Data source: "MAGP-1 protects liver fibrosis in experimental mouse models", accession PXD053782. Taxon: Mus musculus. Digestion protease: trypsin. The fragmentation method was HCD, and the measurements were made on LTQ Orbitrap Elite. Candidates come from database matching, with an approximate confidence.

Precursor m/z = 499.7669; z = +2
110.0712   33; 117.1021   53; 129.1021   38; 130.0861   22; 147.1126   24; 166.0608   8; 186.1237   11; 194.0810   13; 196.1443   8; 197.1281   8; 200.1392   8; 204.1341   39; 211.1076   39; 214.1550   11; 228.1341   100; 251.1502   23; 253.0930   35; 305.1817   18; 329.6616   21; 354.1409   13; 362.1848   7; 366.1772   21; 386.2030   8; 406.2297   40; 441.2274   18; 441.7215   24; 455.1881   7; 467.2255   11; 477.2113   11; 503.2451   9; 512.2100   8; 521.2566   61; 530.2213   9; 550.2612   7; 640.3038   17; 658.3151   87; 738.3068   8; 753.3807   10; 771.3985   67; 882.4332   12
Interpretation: VQIHDTTGK
Match probability: 0.99
Molecular formula: C42H71N13O15 | Mass error: -0.0 ppm | Share of listed intensity explained: 83% | Bonds covered: 7 of 8 | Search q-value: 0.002 | Source protein: Fibrinogen gamma chain (Fgg, Q8VCM7) | Protein positions: 168-176 | Organism: Mus musculus | Measured neutral mass: 997.519 Da | Order not fixed by the main ion series: V1-Q2
Ion assignments: 110.0712 -> H immonium, 129.1021 -> y1-H2O, 130.0861 -> y1-NH3, 147.1126 -> y1, 186.1237 -> y2-H2O, 200.1392 -> a2, 204.1341 -> y2, 211.1076 -> b2-NH3, 228.1341 -> b2, 251.1502 -> IH internal, 253.0930 -> HD internal, 305.1817 -> y3, 329.6616 -> y6²⁺, 354.1409 -> HDT internal, 366.1772 -> IHD internal, 386.2030 -> y7²⁺, 406.2297 -> y4, 441.2274 -> y8-H2O²⁺, 441.7215 -> y8-NH3²⁺, 455.1881 -> HDTT internal, 467.2255 -> IHDT internal, 503.2451 -> y5-H2O, 521.2566 -> y5, 640.3038 -> y6-H2O, 658.3151 -> y6, 771.3985 -> y7, 882.4332 -> y8-NH3